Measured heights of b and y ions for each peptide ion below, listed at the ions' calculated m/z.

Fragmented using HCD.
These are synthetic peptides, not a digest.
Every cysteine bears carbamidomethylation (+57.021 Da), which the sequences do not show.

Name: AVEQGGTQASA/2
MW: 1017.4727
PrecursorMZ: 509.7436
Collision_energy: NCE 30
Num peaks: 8
171.11 360 b(2)
177.09 999 y(2)
248.12 80 y(3)
300.16 110 b(3)
428.21 190 b(4)
643.30 90 b(7)
771.36 300 b(8)
842.40 200 b(9)

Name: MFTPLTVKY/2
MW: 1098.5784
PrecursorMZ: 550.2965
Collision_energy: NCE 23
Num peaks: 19
182.08 90 y(1)
279.12 629 b(2)
310.18 130 y(2)
312.19 10 y(5)^2
360.72 90 y(6)^2
380.16 440 b(3)
409.24 30 y(3)
411.24 200 y(7)^2
459.76 30 b(8)^2
484.78 20 y(8)^2
510.29 70 y(4)
590.30 20 b(5)
623.38 50 y(5)
691.35 20 b(6)
720.43 949 y(6)
790.42 70 b(7)
821.48 999 y(7)
918.51 30 b(8)
968.55 330 y(8)

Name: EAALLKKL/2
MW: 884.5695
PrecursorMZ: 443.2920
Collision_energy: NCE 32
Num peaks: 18
132.10 290 y(1)
201.09 410 b(2)
251.19 20 y(4)^2
260.20 999 y(2)
272.12 260 b(3)
307.73 210 y(5)^2
343.25 280 y(6)^2
377.74 320 b(7)^2
378.77 220 y(7)^2
385.21 100 b(4)
388.29 719 y(3)
498.29 20 b(5)
501.38 749 y(4)
614.46 370 y(5)
626.39 20 b(6)
685.50 420 y(6)
754.48 330 b(7)
756.53 80 y(7)

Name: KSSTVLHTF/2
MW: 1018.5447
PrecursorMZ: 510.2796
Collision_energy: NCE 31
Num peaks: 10
166.09 526 y(1)
267.13 999 y(2)
377.22 815 b(7)^2
404.19 973 y(3)
427.74 473 b(8)^2
517.28 263 y(4)
616.37 868 b(6)
753.43 473 b(7)
804.43 500 y(7)
891.46 973 y(8)

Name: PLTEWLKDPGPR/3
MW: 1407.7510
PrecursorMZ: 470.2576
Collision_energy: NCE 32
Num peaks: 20
175.12 40 y(1)
211.14 70 b(2)
213.63 30 y(4)^2
272.17 30 y(2)
312.19 30 b(3)
329.19 30 y(3)
335.19 20 y(6)^2
426.25 999 y(4)
441.23 50 b(4)
484.77 30 y(8)^2
492.26 40 b(8)^2
541.27 60 y(5)
549.29 20 y(9)^2
599.81 60 y(10)^2
627.31 40 b(5)
656.36 50 y(11)^2
669.37 70 y(6)
740.40 10 b(6)
782.45 50 y(7)
968.53 30 y(8)

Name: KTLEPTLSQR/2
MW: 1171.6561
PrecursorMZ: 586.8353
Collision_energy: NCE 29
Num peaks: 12
175.12 40 y(1)
230.15 90 b(2)
343.23 30 b(3)
351.20 50 y(6)^2
390.21 40 y(3)
472.28 150 b(4)
503.29 10 y(4)
604.34 30 y(5)
701.39 999 y(6)
830.44 240 y(7)
943.52 450 y(8)
1044.57 460 y(9)